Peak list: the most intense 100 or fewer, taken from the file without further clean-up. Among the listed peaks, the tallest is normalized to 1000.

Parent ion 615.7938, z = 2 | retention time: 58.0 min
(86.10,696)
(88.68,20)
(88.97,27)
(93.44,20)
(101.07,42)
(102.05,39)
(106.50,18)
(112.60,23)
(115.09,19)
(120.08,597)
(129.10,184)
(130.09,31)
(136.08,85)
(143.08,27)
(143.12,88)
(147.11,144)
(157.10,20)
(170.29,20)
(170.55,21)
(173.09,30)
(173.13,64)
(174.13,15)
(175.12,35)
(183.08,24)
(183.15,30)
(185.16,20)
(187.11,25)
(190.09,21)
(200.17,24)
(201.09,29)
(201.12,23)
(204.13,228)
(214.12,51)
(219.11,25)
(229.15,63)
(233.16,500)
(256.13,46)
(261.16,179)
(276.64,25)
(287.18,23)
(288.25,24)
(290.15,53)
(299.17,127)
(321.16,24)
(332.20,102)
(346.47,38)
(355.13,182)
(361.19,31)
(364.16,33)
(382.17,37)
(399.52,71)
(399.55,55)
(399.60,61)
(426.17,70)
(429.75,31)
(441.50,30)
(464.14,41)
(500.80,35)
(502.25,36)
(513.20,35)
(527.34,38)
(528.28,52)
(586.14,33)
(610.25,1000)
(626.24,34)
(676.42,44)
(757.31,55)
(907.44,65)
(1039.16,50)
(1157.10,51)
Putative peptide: FIAAAFPSAC[Trioxidation]GK, 0.90
Modified residues: trioxidation on C10 | Chemical formula: C55H83N13O17S | Explained intensity: 70% | Cleavages seen: 9 of 11 | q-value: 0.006 | Order not shown by the fragments: F1-I2
Fragment ions:
y1	147.11
y2	204.13
y3	355.13
y4	426.17
y5	513.20
y6	610.25
y7	757.31
b2	261.16
b3	332.20
y1-H2O	129.10
y1-NH3	130.09
y2-NH3	187.11
a2	233.16
internal AA-CO	115.09
internal AA	143.08
internal AAA	214.12
internal AF	219.11
internal PSA	256.13
internal AAF	290.15
internal AAAF	361.19
internal PSAC[Trioxidation]G	464.14
immonium L/I	86.10
immonium F	120.08

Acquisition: Organism(s): Schistosoma mansoni. Conditions of this sample: material: esophageal fragment of adult worm; time: adult, 45 days after mouse infection. enzyme=trypsin. Tandem mass spectra were obtained on Q Exactive HF.